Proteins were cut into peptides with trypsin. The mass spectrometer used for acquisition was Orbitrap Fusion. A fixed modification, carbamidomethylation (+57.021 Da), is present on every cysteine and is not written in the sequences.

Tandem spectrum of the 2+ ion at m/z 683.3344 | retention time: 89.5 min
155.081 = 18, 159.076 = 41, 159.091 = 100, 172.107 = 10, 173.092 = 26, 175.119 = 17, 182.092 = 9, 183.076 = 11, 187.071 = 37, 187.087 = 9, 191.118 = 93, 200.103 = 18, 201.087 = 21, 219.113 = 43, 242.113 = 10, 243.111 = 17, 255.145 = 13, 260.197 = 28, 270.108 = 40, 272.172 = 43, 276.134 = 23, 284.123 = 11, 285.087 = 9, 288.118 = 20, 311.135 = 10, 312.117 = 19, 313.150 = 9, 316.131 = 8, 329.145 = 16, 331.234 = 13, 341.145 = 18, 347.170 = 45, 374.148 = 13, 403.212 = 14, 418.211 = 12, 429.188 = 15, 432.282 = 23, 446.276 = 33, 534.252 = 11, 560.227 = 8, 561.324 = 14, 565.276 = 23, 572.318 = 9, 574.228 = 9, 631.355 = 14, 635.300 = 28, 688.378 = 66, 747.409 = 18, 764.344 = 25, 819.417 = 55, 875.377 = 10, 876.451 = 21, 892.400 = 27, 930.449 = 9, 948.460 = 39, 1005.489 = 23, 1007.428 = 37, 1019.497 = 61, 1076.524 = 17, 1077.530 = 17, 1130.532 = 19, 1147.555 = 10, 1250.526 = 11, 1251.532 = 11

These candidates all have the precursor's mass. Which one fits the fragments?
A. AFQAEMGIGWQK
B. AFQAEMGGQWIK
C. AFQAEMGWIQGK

Option: B; peptide: AFQAEMGGQWIK. b and y ions with a match: 9 for A, 11 for B and 9 for C.

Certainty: secure
Matched peaks: {"159.091": "imm. W", "172.107": "internal QA-CO", "173.092": "internal AE-CO", "183.076": "internal AE-H2O", "191.118": "a2", "200.103": "internal QA", "201.087": "internal AE", "219.113": "b2", "243.111": "internal GGQ", "260.197": "y2", "276.134": "internal FQ", "311.135": "internal QAE-H2O", "329.145": "internal QAE", "347.170": "b3", "374.148": "internal MGGQ", "418.211": "b4", "429.188": "internal GGQW", "446.276": "y3", "565.276": "y10-H2O++", "631.355": "y5", "688.378": "y6", "819.417": "y7", "930.449": "y8-H2O", "948.460": "y8", "1019.497": "y9", "1130.532": "y10-NH3", "1147.555": "y10"}
Probably mixed in: LGWDQETMMPR (2+), giving y1 175.119, y2 272.172, y3 403.212, y4 534.252, y5 635.300, y6 764.344, y7 892.400, y8 1007.428, y10 1250.526